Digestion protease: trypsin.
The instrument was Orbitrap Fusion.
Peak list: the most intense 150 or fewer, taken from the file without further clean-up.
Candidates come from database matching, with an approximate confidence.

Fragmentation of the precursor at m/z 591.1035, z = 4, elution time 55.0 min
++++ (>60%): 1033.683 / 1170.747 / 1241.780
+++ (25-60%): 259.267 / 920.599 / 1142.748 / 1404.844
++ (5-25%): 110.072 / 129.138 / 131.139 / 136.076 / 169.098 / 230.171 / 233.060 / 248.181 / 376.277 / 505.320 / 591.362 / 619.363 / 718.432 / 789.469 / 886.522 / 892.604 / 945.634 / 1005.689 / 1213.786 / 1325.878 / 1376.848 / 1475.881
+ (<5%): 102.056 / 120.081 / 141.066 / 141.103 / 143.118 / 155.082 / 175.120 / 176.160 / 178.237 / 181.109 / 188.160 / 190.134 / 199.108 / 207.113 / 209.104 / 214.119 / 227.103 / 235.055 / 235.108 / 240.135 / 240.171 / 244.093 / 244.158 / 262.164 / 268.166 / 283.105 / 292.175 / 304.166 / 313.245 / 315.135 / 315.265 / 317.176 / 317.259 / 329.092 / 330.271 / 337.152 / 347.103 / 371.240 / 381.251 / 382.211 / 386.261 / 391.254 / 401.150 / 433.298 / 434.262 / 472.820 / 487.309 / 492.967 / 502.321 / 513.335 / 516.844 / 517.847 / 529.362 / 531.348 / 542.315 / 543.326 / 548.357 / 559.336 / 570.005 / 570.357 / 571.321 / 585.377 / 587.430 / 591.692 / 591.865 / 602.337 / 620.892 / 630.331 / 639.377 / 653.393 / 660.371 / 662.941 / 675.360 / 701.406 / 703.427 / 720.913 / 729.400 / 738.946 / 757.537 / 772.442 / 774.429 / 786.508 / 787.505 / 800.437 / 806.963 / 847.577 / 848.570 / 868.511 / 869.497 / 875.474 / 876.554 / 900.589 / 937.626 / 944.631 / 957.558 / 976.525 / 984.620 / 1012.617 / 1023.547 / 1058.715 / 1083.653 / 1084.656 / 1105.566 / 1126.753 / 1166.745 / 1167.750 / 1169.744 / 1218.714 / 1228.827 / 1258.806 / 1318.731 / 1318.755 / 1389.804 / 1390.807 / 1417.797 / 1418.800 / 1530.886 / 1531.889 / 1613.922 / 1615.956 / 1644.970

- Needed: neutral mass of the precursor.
  2360.385 Da, calculated as (m/z − 1.00728) × 4.

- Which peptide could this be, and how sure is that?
  (tmt)-K(tmt)IGYLHAYAPAVNEK(tmt)
Reliability: 0.99
Lower-ranked matches: none

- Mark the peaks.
  376.277 y1, 505.320 y2, 619.363 y3, 718.432 y4, 789.469 y5, 886.522 y6, 957.558 y7, 587.430 b1, 757.537 b3, 920.599 b4, 1033.683 b5, 1170.747 b6, 1241.780 b7, 1404.844 b8, 1475.881 b9, 487.309 y2-H2O, 244.158 y2-H2O 2+, 602.337 y3-NH3, 701.406 y4-NH3, 772.442 y5-NH3, 868.511 y6-H2O, 869.497 y6-NH3, 892.604 a4, 1005.689 a5, 1142.748 a6, 1213.786 a7, 1376.848 a8, 141.103 int. AP-CO, 169.098 int. AP, 181.109 int. HA-CO, 207.113 int. AY-CO, 209.104 int. HA, 214.119 int. VN, 235.108 int. AY, 240.135 int. APA, 244.093 int. NE, 268.166 int. PAV, 382.211 int. PAVN, 102.056 imm E, 110.072 imm H, 136.076 imm Y, 230.171 tag ion, 129.138 reporter ion, 131.139 reporter ion
Likely also present: (tmt)-GFHPETTVWSQVR, 3+, precursor 591.65. Ions: 175.120 y1, 434.262 b2, 571.321 b3, 675.360 y5, 774.429 y6, 875.474 y7, 976.525 y8, 1105.566 y9